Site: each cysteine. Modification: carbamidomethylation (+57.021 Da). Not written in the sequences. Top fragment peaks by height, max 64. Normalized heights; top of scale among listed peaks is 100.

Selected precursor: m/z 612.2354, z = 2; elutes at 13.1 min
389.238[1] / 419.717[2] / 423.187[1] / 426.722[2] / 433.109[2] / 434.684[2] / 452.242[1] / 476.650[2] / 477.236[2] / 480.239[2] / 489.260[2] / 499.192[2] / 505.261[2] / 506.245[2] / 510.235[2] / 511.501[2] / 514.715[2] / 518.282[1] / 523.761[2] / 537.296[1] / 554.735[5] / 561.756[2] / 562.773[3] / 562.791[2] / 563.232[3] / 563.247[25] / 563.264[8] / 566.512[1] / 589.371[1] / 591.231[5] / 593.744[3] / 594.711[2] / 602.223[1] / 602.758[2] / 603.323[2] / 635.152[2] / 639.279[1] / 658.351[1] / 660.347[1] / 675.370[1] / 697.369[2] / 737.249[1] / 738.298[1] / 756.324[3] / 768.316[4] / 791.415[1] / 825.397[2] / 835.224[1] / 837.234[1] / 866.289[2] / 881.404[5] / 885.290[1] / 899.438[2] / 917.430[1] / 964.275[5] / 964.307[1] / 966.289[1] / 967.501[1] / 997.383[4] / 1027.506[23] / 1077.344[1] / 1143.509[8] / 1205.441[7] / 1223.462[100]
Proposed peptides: {"KGDS(+79.97)S(+79.97)AEELK": "high, 99%"}
Modifications: phosphorylation on S4 and phosphorylation on S5
Chemical formula: C43H76N12O25P2
Calculated mass: 1222.4520 Da
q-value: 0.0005
Taxon: Homo sapiens
Stretches of unproven order: K1-S4
Annotated peaks: y3 (389.238), y9-H3PO4++ (499.192), y4 (518.282), precursor-H3PO4++ (563.247), b5 (635.152), y6-H3PO4 (658.351), b7-H3PO4 (737.249), y6-H2O (738.298), y6 (756.324), b7 (835.224), b8-H3PO4 (866.289), b8 (964.275), y9-H3PO4 (997.383), b9 (1077.344), precursor (1223.462)

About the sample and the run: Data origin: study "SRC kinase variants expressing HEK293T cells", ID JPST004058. This one is from Homo sapiens. Recorded for this sample: strain: HEK293T; material: cell lysate; extract: TiO2 phosphopeptide enrichment. Cleaved with trypsin.